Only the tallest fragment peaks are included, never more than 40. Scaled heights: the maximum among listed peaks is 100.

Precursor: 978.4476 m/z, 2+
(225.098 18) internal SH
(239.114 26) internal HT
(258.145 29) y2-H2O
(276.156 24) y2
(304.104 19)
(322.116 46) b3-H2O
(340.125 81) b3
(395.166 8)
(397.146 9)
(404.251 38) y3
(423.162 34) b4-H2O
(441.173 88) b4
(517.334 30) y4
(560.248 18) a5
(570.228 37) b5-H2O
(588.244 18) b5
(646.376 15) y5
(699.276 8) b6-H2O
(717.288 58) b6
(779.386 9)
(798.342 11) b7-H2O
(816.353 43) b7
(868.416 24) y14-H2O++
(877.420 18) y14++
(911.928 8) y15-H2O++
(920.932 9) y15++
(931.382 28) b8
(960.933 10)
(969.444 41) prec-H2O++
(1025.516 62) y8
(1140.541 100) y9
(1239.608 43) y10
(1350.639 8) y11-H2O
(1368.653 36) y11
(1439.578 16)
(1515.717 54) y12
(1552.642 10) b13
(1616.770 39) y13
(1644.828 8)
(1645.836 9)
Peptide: DSHTFEVN(deam)SYEELKEK
Est. probability: 99%
PTMs: deamidation on N8
Share of listed intensity explained: 93%
Source protein: Proline--tRNA ligase (proS, Q1CXV1)
Organism: Myxococcus xanthus
Neutral mass: 1954.881 Da

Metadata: Species: Myxococcus xanthus DK 1622. Recorded for this sample: strain: DK1622 derivative. Cleavage enzyme: trypsin. The measurements were made on Q Exactive.